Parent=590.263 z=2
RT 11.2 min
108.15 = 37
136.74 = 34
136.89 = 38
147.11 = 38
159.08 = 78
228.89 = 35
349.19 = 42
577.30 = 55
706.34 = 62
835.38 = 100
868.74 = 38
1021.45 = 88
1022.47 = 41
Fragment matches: 147.11 (y1); 159.08 (b2); 349.19 (y3); 577.30 (y5); 706.34 (y6); 835.38 (y7); 1021.45 (y9)
Leading candidate: TGGEEEVEAMK [0.99]
Mods: none
Explained intensity: 67%
Bonds covered: 6 of 10
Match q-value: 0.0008
Measured neutral mass: 1178.511 Da

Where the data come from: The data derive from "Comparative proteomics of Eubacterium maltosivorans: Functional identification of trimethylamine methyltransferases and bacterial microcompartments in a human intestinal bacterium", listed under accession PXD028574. Derived from Eubacterium maltosivorans. Conditions of this sample: material: cells; medium: basal medium with 2.5 g/L peptone and 2.5 g/L yeast extract; treatment: choline; dose: 20 mM; time: late exponential phase. Enzymatic digestion was performed using trypsin. Instrument and fragmentation method: Orbitrap Exploris 480, HCD.